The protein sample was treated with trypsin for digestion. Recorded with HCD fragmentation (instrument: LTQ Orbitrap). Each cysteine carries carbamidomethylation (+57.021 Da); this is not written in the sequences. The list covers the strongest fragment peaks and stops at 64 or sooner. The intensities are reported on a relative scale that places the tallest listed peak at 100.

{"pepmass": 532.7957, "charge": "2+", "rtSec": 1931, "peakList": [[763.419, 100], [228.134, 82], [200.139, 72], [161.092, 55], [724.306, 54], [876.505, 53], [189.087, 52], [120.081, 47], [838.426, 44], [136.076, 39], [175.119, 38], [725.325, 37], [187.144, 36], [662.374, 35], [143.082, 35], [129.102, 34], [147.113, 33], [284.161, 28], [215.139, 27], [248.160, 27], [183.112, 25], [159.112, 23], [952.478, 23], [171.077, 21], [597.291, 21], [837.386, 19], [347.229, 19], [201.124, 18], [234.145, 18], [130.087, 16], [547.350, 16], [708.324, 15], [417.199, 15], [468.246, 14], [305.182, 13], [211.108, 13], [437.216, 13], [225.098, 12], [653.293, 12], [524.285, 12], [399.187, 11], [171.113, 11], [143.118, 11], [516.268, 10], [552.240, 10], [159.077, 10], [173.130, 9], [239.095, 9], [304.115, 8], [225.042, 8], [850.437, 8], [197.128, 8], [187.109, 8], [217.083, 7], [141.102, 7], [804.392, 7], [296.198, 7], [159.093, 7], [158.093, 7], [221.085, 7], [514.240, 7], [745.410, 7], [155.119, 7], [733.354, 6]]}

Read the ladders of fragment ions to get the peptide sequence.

The precursor ion (m/z 532.7957, charge 2+) has a neutral mass of 1063.577 Da.

The y ladder begins at 19.018 (water plus a proton) and is read from the C-terminus:
y1 147.113: +128.095 = K
y2 248.160: +101.047 = T
y3 347.229: +99.069 = V
y5 547.350: +200.121 = a gap that fits L/I + S, or T + V (order open)
y6 662.374: +115.024 = D
y7 763.419: +101.045 = T
y8 876.505: +113.086 = L/I
Mass difference, last y ion to MH+: 188.08 = a gap that fits G + M, or S + T (order open)

These steps get as far as {188.08}LTD{200.121}VTK, leaving the gaps open. Each L may be isoleucine.

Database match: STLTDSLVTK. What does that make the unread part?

- ST: calculated 188.080, observed 188.08
- SL: calculated 200.116, observed 200.121
Whole peptide: calculated 1063.576 Da, measured 1063.577.

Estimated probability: 99%
Peak assignments:
129.102  y1-H2O
130.087  y1-NH3
147.113  y1
161.092  a2
171.077  b2-H2O
189.087  b2
248.160  y2
284.161  b3-H2O
304.115  internal TDS
347.229  y3
417.199  internal LTDS
524.285  p-NH3++
547.350  y5
662.374  y6
745.410  y7-H2O
763.419  y7
876.505  y8